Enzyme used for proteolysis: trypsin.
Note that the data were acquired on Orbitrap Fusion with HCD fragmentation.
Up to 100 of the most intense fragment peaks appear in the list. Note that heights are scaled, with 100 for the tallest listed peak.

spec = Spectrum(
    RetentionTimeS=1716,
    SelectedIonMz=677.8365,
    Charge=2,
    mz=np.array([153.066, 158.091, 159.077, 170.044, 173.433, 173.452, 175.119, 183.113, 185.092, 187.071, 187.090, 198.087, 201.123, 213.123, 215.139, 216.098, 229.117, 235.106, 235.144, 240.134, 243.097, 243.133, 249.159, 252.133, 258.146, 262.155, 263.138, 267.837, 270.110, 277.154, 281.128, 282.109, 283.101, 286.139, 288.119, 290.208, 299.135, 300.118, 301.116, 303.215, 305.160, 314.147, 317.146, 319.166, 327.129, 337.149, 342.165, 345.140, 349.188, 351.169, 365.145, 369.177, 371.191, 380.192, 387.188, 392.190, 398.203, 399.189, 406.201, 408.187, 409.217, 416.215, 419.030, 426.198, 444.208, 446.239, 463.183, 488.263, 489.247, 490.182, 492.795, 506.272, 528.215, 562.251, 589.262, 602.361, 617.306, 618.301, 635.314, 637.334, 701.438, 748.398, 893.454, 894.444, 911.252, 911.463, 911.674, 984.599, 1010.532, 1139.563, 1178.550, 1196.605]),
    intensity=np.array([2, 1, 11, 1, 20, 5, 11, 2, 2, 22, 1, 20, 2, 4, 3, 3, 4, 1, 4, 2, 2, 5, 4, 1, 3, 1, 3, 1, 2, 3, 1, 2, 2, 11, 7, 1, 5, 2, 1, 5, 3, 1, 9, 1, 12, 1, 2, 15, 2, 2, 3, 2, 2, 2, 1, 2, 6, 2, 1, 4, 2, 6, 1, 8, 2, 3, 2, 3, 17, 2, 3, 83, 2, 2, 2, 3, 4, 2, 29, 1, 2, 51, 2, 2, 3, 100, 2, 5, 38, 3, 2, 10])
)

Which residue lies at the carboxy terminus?
Residue: arginine (R).

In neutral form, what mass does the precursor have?
Neutral mass: 1353.658 Da; formula: (m/z − 1.00728) × 2.

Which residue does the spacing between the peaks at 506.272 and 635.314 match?
The gap amounts to 129.042; the matching residue is glutamate (E) at residue mass 129.043.

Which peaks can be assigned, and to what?
y1 +R = 175.119 | y3 +SF = 409.217 | y4 +P = 506.272 | y5 +E = 635.314 | y6 +L = 748.398 | y7 +Y = 911.463 | y8 +V = 1010.532 | y9 +E = 1139.563 | b2 +GT = 159.077 | b3 +G = 216.098 | b4 +E = 345.140 | b5 +V = 444.208 | y1-NH3 = 158.091 | y2-NH3 = 305.160 | y3-NH3 = 392.190 | y4-H2O = 488.263 | y4-NH3 = 489.247 | y5-H2O = 617.306 | y7-H2O = 893.454 | y7-NH3 = 894.444 | b3-H2O = 198.087 | b4-H2O = 327.129 | b5-H2O = 426.198 | b6-H2O = 589.262 | a4 = 317.146 | a5 = 416.215 | internal PS = 185.092 | internal GE = 187.071 | internal EV-CO = 201.123 | internal LE-CO = 215.139 | internal EV = 229.117 | internal SF = 235.106 | internal VY-CO = 235.144 | internal LE = 243.133 | internal YL-CO = 249.159 | internal VY = 263.138 | internal TGE-H2O = 270.110 | internal YL = 277.154 | internal GEV = 286.139 | internal TGE = 288.119 | internal TGEV = 387.188

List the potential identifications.
GTGEVYLEPSFR (confidence 0.99)

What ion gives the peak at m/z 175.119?
m/z 175.119 is labelled y1, which refers to the last residue (R), charge 1+.